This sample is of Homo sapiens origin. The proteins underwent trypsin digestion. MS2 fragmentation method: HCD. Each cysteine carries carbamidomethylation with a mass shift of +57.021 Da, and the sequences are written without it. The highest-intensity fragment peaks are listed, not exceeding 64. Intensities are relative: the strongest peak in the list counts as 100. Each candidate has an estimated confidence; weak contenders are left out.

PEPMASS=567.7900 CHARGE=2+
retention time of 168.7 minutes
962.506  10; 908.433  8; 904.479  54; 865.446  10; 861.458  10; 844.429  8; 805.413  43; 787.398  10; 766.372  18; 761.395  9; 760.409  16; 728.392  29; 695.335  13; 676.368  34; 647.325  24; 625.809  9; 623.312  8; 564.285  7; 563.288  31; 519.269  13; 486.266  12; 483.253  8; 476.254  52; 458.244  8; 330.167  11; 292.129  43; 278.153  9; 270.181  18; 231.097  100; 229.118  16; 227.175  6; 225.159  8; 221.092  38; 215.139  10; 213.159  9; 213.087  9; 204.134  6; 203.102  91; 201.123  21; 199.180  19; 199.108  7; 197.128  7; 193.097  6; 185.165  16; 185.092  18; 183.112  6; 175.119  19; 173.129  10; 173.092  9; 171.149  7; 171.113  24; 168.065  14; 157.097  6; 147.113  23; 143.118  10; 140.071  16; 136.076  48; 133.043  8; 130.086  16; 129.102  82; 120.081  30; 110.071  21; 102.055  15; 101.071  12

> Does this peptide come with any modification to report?
No reportable modification.

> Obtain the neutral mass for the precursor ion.
Mass (neutral) 1133.565 Da, computed as (m/z − 1.00728) × 2.

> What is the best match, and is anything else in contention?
{"TEVELSPTMK": "99%"}

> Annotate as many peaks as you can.
102.055 is immonium E, 129.102 is y1-H2O+, 130.086 is y1-NH3+, 147.113 is y1+, 203.102 is a2+, 213.087 is b2-H2O+, 231.097 is b2+, 278.153 is y2+, 330.167 is b3+, 458.244 is y4-H2O+, 476.254 is y4+, 563.288 is y5+, 676.368 is y6+, 787.398 is y7-H2O+, 805.413 is y7+, 904.479 is y8+

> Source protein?
Leucine-rich repeat-containing protein 37A (LRRC37A, A6NMS7), residues 559 to 568; it is shared, with other genes numbering 2.

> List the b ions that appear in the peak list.
b2 and b3.